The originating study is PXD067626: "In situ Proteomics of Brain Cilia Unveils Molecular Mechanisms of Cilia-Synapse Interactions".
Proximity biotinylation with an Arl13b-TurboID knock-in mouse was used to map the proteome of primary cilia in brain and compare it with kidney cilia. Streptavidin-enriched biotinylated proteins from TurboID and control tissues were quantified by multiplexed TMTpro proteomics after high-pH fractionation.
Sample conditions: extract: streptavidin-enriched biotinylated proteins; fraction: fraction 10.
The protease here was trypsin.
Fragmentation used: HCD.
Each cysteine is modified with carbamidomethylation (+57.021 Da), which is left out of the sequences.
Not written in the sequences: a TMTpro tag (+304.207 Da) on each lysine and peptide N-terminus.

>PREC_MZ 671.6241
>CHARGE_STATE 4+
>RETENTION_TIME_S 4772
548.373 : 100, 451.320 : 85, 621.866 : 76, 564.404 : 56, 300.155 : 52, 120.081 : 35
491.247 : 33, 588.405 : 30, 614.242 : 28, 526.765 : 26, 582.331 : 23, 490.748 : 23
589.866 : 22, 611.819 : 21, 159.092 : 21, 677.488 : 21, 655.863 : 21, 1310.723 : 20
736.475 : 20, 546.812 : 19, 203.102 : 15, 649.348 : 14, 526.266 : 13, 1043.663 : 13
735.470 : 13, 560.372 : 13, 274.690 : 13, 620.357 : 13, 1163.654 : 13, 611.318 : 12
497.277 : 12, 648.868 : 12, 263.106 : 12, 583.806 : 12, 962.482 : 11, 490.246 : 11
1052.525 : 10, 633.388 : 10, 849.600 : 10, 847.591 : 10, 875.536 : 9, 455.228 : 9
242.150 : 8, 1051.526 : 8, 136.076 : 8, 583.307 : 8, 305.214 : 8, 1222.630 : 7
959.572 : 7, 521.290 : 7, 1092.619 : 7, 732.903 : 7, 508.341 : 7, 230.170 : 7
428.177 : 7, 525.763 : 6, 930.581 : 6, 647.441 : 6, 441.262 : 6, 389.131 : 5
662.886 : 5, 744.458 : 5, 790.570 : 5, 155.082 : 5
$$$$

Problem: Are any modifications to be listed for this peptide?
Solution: No, nothing to report.

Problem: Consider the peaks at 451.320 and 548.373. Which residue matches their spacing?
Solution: The peaks are 97.053 apart, matching proline (P) with residue mass 97.053.

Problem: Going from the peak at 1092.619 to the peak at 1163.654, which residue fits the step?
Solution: The residue mass of alanine (A) is 71.037, which matches the gap of 71.035.

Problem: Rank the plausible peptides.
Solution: FHYLQVAFPGASDADLVPK - very strong

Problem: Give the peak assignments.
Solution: 451.320 [y1] | 548.373 [y2] | 274.690 [y2^2] | 647.441 [y3] | 497.277 [b5^2] | 1092.619 [b6] | 546.812 [b6^2] | 1163.654 [b7] | 582.331 [b7^2] | 1310.723 [b8] | 655.863 [b8^2] | 732.903 [b10^2] | 962.482 [b15^2] | 300.155 [int. ADL] | 389.131 [int. SDAD] | 428.177 [int. PGASD] | 120.081 [imm(F)] | 136.076 [imm(Y)] | 305.214 [whole tag]

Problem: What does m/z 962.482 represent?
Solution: The signal at m/z 962.482 is annotated b15^2: the first 15 residues (FHYLQVAFPGASDAD), charge 2+.

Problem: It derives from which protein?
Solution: ArfGAP with dual PH domains 1 (Adap1, E9PY16), residues 230 to 248.

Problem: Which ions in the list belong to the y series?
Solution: y1, y2 and y3.

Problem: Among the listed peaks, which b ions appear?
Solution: b5, b6, b7, b8, b10 and b15.